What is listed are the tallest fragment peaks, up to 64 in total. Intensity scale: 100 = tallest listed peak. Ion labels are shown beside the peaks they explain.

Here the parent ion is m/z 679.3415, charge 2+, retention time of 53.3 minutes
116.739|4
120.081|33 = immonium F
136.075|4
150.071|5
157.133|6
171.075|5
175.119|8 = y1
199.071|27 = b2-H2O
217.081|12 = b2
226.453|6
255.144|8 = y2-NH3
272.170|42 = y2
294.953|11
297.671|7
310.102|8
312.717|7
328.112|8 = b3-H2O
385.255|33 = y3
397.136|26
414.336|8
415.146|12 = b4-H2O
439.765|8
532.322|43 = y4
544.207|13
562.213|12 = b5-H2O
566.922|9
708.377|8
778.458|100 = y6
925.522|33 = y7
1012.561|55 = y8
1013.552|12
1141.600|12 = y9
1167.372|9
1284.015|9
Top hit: ESESFVFFLPR, probability 99%
Mods: none
Molecular formula: C65H92N14O18
Monoisotopic mass: 1356.6714 Da
Precursor mass error: -2.2 ppm
Intensity explained: 73%
Source protein: Transmembrane protein 131-like (TMEM131L, A2VDJ0)
Position in protein: 573-583
Neutral mass: 1356.668 Da
Order taken from the database: E1-S2, V6-F7

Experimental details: The sample was prepared from Homo sapiens. The peptides result from digestion with trypsin. The technique used to fragment the peptides was HCD.